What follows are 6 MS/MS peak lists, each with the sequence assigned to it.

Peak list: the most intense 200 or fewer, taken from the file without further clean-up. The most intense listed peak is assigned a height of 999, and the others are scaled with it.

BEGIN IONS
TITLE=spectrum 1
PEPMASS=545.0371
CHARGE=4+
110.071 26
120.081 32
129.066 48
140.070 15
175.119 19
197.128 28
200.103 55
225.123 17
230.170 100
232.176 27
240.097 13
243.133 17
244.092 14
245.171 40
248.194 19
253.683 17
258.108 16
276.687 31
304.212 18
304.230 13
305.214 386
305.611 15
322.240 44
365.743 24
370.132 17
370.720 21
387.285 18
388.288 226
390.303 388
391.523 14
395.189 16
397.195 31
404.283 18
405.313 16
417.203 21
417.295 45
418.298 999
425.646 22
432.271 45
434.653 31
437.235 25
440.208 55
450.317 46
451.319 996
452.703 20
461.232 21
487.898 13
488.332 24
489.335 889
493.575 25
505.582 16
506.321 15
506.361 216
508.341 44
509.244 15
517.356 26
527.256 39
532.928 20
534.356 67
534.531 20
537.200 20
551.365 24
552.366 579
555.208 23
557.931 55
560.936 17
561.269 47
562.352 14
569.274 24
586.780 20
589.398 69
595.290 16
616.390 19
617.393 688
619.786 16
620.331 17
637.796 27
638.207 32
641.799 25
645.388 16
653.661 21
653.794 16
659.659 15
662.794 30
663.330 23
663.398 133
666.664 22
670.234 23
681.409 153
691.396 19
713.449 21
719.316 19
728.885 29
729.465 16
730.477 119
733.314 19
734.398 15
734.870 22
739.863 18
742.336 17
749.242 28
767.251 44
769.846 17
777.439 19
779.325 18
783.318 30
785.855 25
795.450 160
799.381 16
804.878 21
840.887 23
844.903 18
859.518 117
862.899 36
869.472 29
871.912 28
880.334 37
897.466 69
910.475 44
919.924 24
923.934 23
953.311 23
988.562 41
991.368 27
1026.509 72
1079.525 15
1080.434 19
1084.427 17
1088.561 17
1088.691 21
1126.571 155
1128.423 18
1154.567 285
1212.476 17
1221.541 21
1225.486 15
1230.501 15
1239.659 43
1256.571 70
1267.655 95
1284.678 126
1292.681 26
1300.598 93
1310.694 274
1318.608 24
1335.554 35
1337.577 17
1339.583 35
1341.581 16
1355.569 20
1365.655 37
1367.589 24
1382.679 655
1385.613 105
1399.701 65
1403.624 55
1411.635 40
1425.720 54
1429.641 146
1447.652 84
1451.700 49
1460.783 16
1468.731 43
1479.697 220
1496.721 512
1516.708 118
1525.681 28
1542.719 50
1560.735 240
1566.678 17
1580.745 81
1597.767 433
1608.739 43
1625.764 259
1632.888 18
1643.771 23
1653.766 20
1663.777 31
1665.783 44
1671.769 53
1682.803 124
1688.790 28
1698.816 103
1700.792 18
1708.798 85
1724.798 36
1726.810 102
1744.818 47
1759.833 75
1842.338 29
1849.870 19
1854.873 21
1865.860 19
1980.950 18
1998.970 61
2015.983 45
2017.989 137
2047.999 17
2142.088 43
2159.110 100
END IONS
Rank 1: [TMTpro]-IAQLEEQLDNETK[TMTpro] and a calcium ion in place of two protons (+37.947 Da), position not fixed by the fragments [0.90]
Interpreted peaks: 200.103 is int(AQ); 225.123 is int(LE-H2O); 243.133 is int(LE); 244.092 is int(NE); 276.687 is y2++; 305.214 is intact tag; 390.303 is a1+; 418.298 is b1+; 451.319 is y1+; 489.335 is b2+; 534.356 is y2-H2O+; 552.366 is y2+; 589.398 is a3+; 617.393 is b3+; 663.398 is y3-H2O+; 681.409 is y3+; 713.449 is b4-NH3+; 730.477 is b4+; 777.439 is y4-H2O+; 795.450 is y4+; 844.903 is y11++; 859.518 is b5+; 871.912 is y12-NH3++; 910.475 is y5+; 1026.509 is b6+; 1126.571 is a7+; 1154.567 is b7+; 1239.659 is a8+; 1267.655 is b8+; 1300.598 is y8-H2O+; 1318.608 is y8+; 1365.655 is b9-NH3+; 1382.679 is b9+; 1429.641 is y9-H2O+; 1447.652 is y9+; 1468.731 is a10+; 1479.697 is b10-NH3+; 1496.721 is b10+; 1542.719 is y10-H2O+; 1560.735 is y10+; 1597.767 is a11+; 1608.739 is b11-NH3+; 1625.764 is b11+; 1671.769 is y11-NH3+; 1688.790 is y11+; 1698.816 is a12+; 1708.798 is b12-H2O+; 1726.810 is b12+; 1759.833 is y12+

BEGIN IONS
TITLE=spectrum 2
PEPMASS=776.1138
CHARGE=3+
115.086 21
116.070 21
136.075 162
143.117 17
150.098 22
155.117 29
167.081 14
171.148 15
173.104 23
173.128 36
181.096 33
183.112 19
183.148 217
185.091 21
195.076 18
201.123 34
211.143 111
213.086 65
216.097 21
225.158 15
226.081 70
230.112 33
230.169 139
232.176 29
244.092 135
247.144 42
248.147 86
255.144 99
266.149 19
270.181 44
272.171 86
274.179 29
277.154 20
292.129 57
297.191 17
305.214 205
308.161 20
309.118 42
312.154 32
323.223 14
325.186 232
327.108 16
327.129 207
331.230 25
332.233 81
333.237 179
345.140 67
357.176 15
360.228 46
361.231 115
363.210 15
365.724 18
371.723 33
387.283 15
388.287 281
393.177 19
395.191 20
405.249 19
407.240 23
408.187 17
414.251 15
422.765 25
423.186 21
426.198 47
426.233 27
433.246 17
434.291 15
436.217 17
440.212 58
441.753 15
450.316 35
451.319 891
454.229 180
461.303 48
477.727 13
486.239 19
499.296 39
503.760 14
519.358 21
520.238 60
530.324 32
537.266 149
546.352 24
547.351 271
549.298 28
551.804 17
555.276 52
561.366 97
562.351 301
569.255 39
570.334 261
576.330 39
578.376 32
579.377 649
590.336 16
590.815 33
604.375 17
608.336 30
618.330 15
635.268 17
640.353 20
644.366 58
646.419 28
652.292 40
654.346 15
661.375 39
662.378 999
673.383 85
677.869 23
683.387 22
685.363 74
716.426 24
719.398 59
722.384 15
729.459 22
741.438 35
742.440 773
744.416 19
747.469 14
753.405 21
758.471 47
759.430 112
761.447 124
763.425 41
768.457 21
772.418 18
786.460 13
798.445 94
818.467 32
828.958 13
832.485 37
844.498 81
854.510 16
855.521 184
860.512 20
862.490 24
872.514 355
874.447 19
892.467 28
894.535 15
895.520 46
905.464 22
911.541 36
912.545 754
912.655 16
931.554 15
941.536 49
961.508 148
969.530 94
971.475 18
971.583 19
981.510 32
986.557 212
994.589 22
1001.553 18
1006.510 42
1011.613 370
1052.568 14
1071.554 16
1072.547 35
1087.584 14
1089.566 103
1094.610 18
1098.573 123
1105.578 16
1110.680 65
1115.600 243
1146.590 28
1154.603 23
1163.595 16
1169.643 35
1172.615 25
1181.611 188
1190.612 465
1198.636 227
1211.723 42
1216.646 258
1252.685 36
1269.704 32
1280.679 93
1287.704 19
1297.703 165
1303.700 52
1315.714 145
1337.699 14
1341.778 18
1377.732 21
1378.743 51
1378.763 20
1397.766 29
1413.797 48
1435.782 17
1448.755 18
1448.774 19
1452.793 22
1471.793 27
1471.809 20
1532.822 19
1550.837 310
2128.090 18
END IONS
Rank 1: NK[TMTpro]DPLNETVVGLYQK[TMTpro] [0.99]
Calculated monoisotopic mass: 2325.3189 Da; Error: +0.3 ppm; Bond coverage: 13 of 14
Interpreted peaks: 136.075 is Imm-Y; 173.128 is int(TV-CO); 183.112 is int(TV-H2O); 183.148 is int(PL-CO); 185.091 is int(DP-CO); 201.123 is int(TV); 211.143 is int(PL); 213.086 is int(DP); 216.097 is int(NE-CO); 226.081 is int(NE-H2O); 244.092 is int(NE); 270.181 is int(VGL); 274.179 is b2++; 277.154 is int(LY); 292.129 is int(YQ); 305.214 is intact tag; 325.186 is int(PLN); 327.129 is int(NET-H2O); 345.140 is int(NET); 357.176 is int(LNE); 363.210 is y3-NH3++; 371.723 is y3++; 433.246 is int(VGLY); 434.291 is y1-NH3+; 440.212 is int(DPLN); 451.319 is y1+; 454.229 is int(PLNE); 519.358 is a2+; 530.324 is b2-NH3+; 547.351 is b2+; 549.298 is b7-H2O++; 555.276 is int(PLNET); 561.366 is y2-H2O+; 562.351 is y2-NH3+; 579.377 is y2+; 644.366 is b3-H2O+; 654.346 is int(PLNETV); 662.378 is b3+; 719.398 is y10-NH3++; 742.440 is y3+; 758.471 is int(K[TMTpro]DPL); 759.430 is b4+; 854.510 is b5-H2O+; 855.521 is y4+; 872.514 is b5+; 895.520 is y5-NH3+; 912.545 is y5+; 969.530 is b6-NH3+; 986.557 is b6+; 994.589 is y6-NH3+; 1011.613 is y6+; 1098.573 is b7-NH3+; 1110.680 is y7+; 1115.600 is b7+; 1198.636 is b8-H2O+; 1211.723 is y8+; 1216.646 is b8+; 1297.703 is b9-H2O+; 1315.714 is b9+; 1397.766 is b10-NH3+; 1471.809 is b11+

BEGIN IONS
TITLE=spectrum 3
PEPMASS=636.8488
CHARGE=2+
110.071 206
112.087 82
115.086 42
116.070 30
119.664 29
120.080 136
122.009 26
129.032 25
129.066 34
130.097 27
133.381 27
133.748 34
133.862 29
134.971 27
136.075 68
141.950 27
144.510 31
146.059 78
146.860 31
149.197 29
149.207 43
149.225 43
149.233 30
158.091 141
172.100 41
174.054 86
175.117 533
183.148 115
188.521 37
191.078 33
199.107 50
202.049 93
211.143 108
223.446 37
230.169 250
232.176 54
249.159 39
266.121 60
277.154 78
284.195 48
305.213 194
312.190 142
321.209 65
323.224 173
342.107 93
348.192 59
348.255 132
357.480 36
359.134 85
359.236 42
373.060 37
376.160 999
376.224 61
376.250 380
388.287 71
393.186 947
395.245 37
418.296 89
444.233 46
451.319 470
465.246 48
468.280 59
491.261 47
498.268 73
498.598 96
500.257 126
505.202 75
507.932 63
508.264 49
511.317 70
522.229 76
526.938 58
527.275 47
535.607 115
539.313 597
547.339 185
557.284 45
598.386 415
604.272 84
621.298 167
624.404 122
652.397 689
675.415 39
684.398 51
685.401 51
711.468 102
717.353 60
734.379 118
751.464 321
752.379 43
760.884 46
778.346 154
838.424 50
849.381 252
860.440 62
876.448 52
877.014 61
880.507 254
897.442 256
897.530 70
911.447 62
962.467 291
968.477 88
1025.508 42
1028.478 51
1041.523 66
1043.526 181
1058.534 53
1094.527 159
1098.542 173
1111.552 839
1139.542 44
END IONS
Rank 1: [TMTpro]-AYIVEW[Dioxidation]R [0.90]
Calculated monoisotopic mass: 1271.6835 Da; Error: -0.3 ppm; Bond coverage: 6 of 6
Interpreted peaks: 112.087 is Imm-R-NH3; 136.075 is Imm-Y; 158.091 is y1-NH3+; 175.117 is y1+; 249.159 is int(YI-CO); 277.154 is int(YI); 305.213 is intact tag; 348.255 is a1+; 376.160 is y2-NH3+; 376.224 is int(YIV); 376.250 is b1+; 393.186 is y2+; 505.202 is y3-NH3+; 511.317 is a2+; 522.229 is y3+; 539.313 is b2+; 604.272 is y4-NH3+; 621.298 is y4+; 624.404 is a3+; 652.397 is b3+; 717.353 is y5-NH3+; 734.379 is y5+; 751.464 is b4+; 880.507 is b5+; 897.442 is y6+

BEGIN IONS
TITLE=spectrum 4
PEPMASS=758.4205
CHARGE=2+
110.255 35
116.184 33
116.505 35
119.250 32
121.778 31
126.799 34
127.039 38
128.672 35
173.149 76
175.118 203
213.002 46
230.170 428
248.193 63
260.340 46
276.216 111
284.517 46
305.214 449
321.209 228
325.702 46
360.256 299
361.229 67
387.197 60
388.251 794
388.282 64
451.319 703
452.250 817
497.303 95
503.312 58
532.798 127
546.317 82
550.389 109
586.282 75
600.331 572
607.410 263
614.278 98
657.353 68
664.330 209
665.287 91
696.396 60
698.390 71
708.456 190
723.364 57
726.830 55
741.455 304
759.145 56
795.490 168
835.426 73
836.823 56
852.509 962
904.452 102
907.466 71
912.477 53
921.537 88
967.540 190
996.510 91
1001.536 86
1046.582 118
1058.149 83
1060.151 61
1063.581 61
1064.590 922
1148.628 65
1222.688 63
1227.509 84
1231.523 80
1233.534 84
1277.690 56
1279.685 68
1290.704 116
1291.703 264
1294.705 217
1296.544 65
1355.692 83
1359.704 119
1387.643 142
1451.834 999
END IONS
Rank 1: [TMTpro]-M[Oxidation]PN[Deamidated]GSTGVK[TMTpro] [0.99]
Calculated monoisotopic mass: 1514.8260 Da; Error: +0.3 ppm; Bond coverage: 8 of 8
Interpreted peaks: 305.214 is intact tag; 451.319 is y1+; 452.250 is b1+; 532.798 is y8++; 550.389 is y2+; 600.331 is b3-CH4SO+; 607.410 is y3+; 657.353 is b4-CH4SO+; 664.330 is b3+; 708.456 is y4+; 795.490 is y5+; 852.509 is y6+; 967.540 is y7+; 1046.582 is y8-H2O+; 1064.590 is y8+

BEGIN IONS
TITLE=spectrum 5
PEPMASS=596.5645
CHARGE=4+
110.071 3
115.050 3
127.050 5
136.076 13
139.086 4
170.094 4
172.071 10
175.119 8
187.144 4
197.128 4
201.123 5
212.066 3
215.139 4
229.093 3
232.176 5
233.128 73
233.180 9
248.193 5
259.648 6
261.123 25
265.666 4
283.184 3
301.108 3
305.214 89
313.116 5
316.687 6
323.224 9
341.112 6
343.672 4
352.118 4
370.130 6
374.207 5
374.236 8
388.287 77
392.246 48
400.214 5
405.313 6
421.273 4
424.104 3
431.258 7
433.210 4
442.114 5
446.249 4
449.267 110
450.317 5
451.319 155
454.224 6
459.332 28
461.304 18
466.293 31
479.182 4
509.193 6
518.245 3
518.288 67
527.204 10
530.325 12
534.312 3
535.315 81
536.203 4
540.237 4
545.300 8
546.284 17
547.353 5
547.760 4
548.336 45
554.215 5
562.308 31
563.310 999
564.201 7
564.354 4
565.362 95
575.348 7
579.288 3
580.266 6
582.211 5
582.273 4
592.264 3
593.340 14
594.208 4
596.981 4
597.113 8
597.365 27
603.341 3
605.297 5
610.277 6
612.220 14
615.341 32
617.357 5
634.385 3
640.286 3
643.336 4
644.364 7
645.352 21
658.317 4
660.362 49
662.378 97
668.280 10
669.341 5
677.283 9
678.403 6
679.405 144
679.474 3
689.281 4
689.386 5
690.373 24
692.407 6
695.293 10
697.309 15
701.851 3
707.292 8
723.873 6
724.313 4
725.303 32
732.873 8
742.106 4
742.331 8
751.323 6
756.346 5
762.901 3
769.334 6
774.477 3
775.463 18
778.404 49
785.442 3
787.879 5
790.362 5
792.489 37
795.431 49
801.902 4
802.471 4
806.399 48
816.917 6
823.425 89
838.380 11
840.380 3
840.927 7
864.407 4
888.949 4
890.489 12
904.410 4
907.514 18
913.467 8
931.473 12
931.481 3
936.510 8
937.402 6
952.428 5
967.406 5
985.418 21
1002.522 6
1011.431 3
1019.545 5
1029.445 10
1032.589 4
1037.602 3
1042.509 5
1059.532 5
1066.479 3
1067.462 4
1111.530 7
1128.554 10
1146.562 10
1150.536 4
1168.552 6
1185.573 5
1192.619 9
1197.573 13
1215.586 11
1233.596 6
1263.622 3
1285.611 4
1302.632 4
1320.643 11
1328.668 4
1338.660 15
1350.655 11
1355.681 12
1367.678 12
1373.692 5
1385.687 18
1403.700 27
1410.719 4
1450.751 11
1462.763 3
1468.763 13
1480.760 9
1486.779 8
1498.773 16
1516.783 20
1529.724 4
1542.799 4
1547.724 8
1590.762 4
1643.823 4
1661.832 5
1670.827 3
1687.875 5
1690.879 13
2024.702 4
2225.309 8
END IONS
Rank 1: [TMTpro]-SGNPYITLSSQDINNK[TMTpro], carrying an aluminium ion in place of three protons (+23.958 Da) at an undetermined site [0.90]
Interpreted peaks: 136.076 is Imm-Y; 172.071 is int(GN); 187.144 is int(IT-CO); 197.128 is int(IT-H2O); 201.123 is int(LS); 215.139 is int(IT); 229.093 is int(NN); 233.128 is int(PY-CO); 261.123 is int(PY); 283.184 is y2++; 305.214 is intact tag; 374.207 is int(PYI); 392.246 is b1+; 421.273 is a2+; 431.258 is b2-H2O+; 442.114 is int(SSQD[Cation:Al]); 449.267 is b2+; 451.319 is y1+; 535.315 is a3+; 545.300 is b3-H2O+; 546.284 is b3-NH3+; 547.353 is y2-H2O+; 548.336 is y2-NH3+; 563.310 is b3+; 565.362 is y2+; 643.336 is b4-NH3+; 660.362 is b4+; 662.378 is y3-NH3+; 679.405 is y3+; 774.477 is y4-H2O+; 775.463 is y4-NH3+; 792.489 is y4+; 795.431 is a5+; 806.399 is b5-NH3+; 823.425 is b5+; 913.467 is y5-H2O+; 931.473 is y5+; 936.510 is b6+; 1019.545 is b7-H2O+; 1042.509 is y6-NH3+; 1059.532 is y6+; 1128.554 is y7-H2O+; 1146.562 is y7+; 1215.586 is y8-H2O+; 1233.596 is y8+; 1328.668 is y9-H2O+; 1542.799 is y11-H2O+

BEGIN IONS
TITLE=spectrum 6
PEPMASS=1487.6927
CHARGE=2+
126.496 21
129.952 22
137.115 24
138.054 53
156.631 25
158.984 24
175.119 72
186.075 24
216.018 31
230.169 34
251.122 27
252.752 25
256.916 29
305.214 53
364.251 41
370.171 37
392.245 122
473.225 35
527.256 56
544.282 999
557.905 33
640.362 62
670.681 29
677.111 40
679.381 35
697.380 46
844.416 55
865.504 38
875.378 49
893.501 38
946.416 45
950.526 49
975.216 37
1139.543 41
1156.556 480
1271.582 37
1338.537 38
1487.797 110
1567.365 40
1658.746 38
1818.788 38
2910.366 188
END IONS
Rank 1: [TMTpro]-SFTGM[Oxidation]LGGASSGAEEDPLASEDPSNAR at M+1 [0.90]
Calculated monoisotopic mass: 2972.3630 Da; Bond coverage: 10 of 26
Interpreted peaks: 175.119 is y1+; 305.214 is intact tag; 364.251 is a1+; 370.171 is int(PSNA); 392.245 is b1+; 527.256 is y5-NH3+; 544.282 is y5+; 640.362 is b3+; 697.380 is b4+; 844.416 is b5+; 875.378 is y8+; 893.501 is b6-CH4SO+; 946.416 is y9+; 950.526 is b7-CH4SO+; 1156.556 is y11+; 1271.582 is y12+

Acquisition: Sample origin: Mus musculus. Enzyme: trypsin. Mass spectrometer: Orbitrap Fusion Lumos.